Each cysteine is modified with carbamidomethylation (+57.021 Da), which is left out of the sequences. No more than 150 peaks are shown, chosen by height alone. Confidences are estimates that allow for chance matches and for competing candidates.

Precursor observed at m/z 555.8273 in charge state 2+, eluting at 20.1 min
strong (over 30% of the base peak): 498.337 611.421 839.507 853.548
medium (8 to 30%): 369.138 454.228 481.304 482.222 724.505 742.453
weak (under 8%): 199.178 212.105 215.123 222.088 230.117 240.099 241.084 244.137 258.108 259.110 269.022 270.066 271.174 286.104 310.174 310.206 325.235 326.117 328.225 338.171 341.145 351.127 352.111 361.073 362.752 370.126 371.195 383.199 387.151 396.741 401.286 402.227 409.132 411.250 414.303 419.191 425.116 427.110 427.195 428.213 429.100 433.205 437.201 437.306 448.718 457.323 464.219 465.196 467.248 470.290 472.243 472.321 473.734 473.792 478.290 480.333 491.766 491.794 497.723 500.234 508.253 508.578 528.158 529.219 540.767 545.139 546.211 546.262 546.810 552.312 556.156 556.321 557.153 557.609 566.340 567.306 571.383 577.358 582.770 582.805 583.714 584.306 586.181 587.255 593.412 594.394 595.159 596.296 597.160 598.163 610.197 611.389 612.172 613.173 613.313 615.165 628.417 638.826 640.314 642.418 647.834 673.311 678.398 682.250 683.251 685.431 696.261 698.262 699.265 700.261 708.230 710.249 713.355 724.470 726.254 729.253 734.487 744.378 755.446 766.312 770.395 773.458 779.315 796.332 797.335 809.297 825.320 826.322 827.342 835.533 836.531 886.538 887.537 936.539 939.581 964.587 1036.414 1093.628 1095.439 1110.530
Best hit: EQEIIPLIR, 99%
Theoretical neutral mass: 1109.6445 Da; Mass error: -4.0 ppm; Intensity explained: 57%; Bond coverage: 6 of 8; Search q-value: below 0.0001; Protein: non-specific protein-tyrosine kinase (Amuc_2078, B2UPB6); Location: 445-453; Measured neutral mass: 1109.640 Da; Residues the ladder does not order: E1-Q2
What each peak is: 240.099 = b2-H2O | 241.084 = b2-NH3 | 258.108 = b2 | 271.174 = y2-NH3 | 362.752 = y6²⁺ | 369.138 = b3-H2O | 370.126 = b3-NH3 | 387.151 = b3 | 401.286 = y3 | 482.222 = b4-H2O | 498.337 = y4 | 500.234 = b4 | 594.394 = y5-NH3 | 596.296 = b5-NH3 | 611.421 = y5 | 613.313 = b5 | 724.505 = y6 | 835.533 = y7-H2O | 836.531 = y7-H2O+i | 853.548 = y7 | 936.539 = b8 | 964.587 = y8-NH3

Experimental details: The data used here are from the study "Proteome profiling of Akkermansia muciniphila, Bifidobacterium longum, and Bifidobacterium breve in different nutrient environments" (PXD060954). The biological material was derived from Akkermansia muciniphila ATCC BAA-835. Conditions of this sample: strain: ATCC BAA-835; treatment: monoculture; medium: BHI base medium; material: cell pellet; time: 24 h. Cleavage enzyme: trypsin. Run on timsTOF Pro.